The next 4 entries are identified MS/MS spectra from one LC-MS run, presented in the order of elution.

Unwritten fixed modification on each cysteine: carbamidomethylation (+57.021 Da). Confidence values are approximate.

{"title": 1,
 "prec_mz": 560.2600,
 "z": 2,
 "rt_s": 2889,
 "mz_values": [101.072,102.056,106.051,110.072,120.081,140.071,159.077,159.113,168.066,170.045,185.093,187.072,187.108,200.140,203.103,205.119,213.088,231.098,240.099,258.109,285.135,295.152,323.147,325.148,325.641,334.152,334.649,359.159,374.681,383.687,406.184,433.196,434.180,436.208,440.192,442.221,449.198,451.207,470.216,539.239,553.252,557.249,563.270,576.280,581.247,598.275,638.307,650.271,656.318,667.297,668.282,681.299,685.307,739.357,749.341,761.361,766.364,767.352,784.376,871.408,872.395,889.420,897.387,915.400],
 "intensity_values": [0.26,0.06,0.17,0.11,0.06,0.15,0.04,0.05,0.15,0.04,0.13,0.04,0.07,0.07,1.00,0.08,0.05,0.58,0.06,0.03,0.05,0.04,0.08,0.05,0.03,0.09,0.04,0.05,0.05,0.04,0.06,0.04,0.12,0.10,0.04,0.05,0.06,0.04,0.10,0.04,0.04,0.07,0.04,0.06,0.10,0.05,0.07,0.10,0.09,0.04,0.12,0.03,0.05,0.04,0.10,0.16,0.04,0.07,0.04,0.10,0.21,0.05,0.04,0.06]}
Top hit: TEQGGAHFSVS (0.99)
Bond coverage: 6 of 10
Source protein: X-ray repair cross-complementing protein 5 (XRCC5, P13010)
Annotated peaks: 106.051: y1, 205.119: y2, 576.280: y5, 761.361: y8, 889.420: y9, 231.098: b2, 359.159: b3, 681.299: b7, 915.400: b9, 187.108: y2-H2O, 871.408: y9-H2O, 872.395: y9-NH3, 436.208: y9-H2O^2, 213.088: b2-H2O, 897.387: b9-H2O, 449.198: b9-H2O^2, 203.103: a2, 240.099: EQ-H2O internal, 258.109: EQ internal, 285.135: HF internal, 323.147: GGAH internal, 101.072: imm(Q), 102.056: imm(E), 110.072: imm(H), 120.081: imm(F)

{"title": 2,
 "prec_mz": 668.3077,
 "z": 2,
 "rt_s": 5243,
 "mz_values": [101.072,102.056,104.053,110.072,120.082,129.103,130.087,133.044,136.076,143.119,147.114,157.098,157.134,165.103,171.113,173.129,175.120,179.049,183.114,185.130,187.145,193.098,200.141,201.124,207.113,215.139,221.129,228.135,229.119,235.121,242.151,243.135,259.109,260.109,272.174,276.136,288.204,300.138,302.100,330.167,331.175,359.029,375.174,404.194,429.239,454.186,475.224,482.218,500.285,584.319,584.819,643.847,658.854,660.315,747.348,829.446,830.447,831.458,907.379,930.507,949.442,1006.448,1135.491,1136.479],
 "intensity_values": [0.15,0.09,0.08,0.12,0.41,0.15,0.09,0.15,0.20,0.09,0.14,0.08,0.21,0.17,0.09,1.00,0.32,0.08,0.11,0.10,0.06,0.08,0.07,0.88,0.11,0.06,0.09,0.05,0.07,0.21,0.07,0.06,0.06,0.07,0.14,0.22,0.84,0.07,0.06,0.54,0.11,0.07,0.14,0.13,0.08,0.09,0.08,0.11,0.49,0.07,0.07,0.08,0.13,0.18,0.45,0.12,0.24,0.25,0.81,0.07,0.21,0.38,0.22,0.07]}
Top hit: SLEVCSCPDLR (0.99)
Bond coverage: 8 of 10
Source protein: Cytosolic phospholipase A2 (PLA2G4A, P47712)
Annotated peaks: 175.120: y1, 288.204: y2, 500.285: y4, 660.315: y5, 747.348: y6, 907.379: y7, 1006.448: y8, 1135.491: y9, 201.124: b2, 330.167: b3, 429.239: b4, 183.114: b2-H2O, 173.129: a2, 215.139: LE-CO internal, 229.119: EV internal, 243.135: LE internal, 260.109: VC internal, 102.056: imm(E), 133.044: imm(C(cam))

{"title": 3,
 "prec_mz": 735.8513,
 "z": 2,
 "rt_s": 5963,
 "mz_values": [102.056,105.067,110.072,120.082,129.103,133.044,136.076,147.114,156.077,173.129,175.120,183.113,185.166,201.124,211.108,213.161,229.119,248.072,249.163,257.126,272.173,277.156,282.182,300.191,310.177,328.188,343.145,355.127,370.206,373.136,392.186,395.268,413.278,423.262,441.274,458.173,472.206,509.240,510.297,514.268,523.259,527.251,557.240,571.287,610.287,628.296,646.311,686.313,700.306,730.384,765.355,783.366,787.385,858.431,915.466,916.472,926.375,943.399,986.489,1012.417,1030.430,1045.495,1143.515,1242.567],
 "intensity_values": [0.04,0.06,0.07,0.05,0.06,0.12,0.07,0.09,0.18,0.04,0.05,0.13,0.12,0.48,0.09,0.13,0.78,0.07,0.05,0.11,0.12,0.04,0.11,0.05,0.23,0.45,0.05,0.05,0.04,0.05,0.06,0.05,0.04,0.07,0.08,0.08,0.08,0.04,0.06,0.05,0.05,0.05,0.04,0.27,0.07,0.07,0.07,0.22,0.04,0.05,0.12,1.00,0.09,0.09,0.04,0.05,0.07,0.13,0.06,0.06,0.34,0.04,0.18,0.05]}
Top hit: EVVLSCPN[Deamidated]GGSLTH (0.99)
Bond coverage: 11 of 13
Source protein: Mucin-2 (MUC2, Q02817)
Annotated peaks: 156.077: y1, 257.126: y2, 370.206: y3, 514.268: y5, 571.287: y6, 686.313: y7, 783.366: y8, 392.186: y8^2, 943.399: y9, 472.206: y9^2, 1030.430: y10, 1143.515: y11, 229.119: b2, 328.188: b3, 441.274: b4, 765.355: y8-H2O, 926.375: y9-NH3, 1012.417: y10-H2O, 211.108: b2-H2O, 310.177: b3-H2O, 423.262: b4-H2O, 510.297: b5-H2O, 102.056: a1, 201.124: a2, 300.191: a3, 413.278: a4, 185.166: VL-CO internal, 213.161: VL internal, 248.072: SC internal, 527.251: PN[Deamidated]GGSL internal, 110.072: imm(H), 133.044: imm(C(cam))

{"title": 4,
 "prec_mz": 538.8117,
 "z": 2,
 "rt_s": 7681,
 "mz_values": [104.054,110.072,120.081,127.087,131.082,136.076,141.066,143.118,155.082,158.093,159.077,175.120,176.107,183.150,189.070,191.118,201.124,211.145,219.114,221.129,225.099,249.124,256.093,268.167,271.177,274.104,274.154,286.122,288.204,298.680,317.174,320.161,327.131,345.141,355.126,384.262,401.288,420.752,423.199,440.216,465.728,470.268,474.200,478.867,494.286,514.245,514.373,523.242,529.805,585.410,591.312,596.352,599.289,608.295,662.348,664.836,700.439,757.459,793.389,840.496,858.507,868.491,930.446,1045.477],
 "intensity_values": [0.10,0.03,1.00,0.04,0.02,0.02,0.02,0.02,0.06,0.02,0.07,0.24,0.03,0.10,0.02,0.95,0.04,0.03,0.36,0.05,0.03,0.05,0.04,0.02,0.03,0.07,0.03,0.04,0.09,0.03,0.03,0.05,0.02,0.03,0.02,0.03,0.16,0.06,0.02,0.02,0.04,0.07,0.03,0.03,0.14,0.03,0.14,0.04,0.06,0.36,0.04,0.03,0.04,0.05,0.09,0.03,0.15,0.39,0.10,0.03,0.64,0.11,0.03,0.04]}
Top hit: AFTGDALLIR (0.99)
Bond coverage: 8 of 9
Source protein: Persulfide dioxygenase ETHE1, mitochondrial (ETHE1, O95571)
Annotated peaks: 175.120: y1, 288.204: y2, 401.288: y3, 514.373: y4, 585.410: y5, 700.439: y6, 757.459: y7, 858.507: y8, 219.114: b2, 320.161: b3, 158.093: y1-NH3, 271.177: y2-NH3, 384.262: y3-NH3, 840.496: y8-H2O, 420.752: y8-H2O^2, 494.286: y9-H2O^2, 474.200: b5-H2O, 191.118: a2, 529.805: p-H2O^2, 131.082: TG-CO internal, 141.066: TG-H2O internal, 159.077: TG internal, 221.129: FT-CO internal, 249.124: FT internal, 256.093: TGD-H2O internal, 274.104: TGD internal, 345.141: TGDA internal, 120.081: imm(F)

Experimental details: The sample under study is from Homo sapiens. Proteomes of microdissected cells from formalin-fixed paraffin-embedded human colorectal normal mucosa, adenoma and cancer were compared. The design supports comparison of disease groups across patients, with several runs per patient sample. Recorded for this sample: material: colorectal tissue, microdissected cells (FFPE); clinical group: adenoma. Fragmentation = HCD.